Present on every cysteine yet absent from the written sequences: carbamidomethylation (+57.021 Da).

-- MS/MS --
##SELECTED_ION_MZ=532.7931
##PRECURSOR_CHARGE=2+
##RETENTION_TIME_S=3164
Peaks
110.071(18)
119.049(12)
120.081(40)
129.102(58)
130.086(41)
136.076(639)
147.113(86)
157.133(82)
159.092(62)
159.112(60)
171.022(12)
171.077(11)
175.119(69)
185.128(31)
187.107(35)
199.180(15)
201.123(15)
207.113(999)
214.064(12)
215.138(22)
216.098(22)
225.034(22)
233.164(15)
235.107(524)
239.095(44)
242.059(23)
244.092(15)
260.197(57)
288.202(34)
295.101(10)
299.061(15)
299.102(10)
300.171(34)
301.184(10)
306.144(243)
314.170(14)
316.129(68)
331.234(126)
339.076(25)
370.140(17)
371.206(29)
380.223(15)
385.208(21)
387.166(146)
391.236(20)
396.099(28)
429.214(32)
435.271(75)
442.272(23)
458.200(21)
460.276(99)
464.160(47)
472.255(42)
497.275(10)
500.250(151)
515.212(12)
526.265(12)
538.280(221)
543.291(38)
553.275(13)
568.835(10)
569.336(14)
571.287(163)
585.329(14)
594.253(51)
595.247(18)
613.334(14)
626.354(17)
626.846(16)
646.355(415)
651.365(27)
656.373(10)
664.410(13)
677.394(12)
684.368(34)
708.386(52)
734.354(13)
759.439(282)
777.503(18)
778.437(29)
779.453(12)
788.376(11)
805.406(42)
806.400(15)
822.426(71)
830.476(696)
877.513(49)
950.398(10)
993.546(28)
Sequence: AYAIWEAIK, probability 0.99
Mods: none
Calculated mass: 1063.5702 Da
Mass error: +1.3 ppm
Explained intensity: 73%
Backbone bonds with an ion: 8 of 8
Source protein: Bifunctional glutamate/proline--tRNA ligase (EPRS1, P07814)
Fragment matches: y1 = 147.113; y2 = 260.197; y3 = 331.234; y4 = 460.276; y5 = 646.355; y6 = 759.439; y6(2+) = 380.223; y7 = 830.476; y8 = 993.546; y8(2+) = 497.275; b2 = 235.107; b3 = 306.144; b6 = 734.354; y1-H2O = 129.102; y1-NH3 = 130.086; a2 = 207.113; internal AI-CO = 157.133; internal AI = 185.128; internal IW = 300.171; internal EAI = 314.170; internal WE = 316.129; internal AIW = 371.206; internal WEA = 387.166; internal IWE = 429.214; internal AIWE = 500.250; imm Y = 136.076; imm W = 159.092

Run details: Material from Homo sapiens was analysed. Fragmentation technique: HCD.